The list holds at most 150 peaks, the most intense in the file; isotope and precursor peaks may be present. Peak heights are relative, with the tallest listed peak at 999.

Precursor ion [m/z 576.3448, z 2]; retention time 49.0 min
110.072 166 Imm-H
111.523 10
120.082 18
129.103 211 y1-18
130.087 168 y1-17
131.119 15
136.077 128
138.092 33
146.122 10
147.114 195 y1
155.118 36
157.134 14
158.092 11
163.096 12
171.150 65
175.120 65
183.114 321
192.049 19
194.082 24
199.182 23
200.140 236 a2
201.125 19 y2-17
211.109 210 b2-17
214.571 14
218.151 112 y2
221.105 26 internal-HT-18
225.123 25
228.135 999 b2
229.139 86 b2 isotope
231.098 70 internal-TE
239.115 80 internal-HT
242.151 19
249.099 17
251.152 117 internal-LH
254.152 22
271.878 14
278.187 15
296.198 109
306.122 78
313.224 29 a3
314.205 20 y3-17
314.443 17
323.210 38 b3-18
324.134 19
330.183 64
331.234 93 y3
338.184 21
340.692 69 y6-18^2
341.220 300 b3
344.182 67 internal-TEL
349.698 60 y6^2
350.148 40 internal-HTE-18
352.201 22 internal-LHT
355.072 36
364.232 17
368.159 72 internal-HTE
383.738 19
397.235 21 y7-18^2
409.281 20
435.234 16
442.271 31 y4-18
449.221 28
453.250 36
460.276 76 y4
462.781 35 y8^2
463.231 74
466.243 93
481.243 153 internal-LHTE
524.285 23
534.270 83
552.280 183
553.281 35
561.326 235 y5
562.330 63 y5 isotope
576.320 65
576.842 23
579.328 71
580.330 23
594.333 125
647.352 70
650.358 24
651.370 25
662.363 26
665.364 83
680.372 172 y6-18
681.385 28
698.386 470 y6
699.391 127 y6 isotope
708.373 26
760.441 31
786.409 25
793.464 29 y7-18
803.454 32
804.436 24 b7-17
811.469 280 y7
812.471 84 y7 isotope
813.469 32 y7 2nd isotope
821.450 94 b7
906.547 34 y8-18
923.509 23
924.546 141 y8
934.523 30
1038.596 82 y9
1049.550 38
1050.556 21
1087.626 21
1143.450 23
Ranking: {"LNLLHTELAK": "firm"}
Formula: C52H90N14O15
Calculated monoisotopic mass: 1150.6710 Da
Precursor error: +3.5 ppm
Source protein: DCC-interacting protein 13-beta (APPL2, Q8NEU8)
Location: 96-105
Species: Homo sapiens
Measured neutral mass: 1150.675 Da
Residues whose order the peaks leave open: none

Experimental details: In terms of species, the sample is from Homo sapiens. Fragmentation was done with HCD.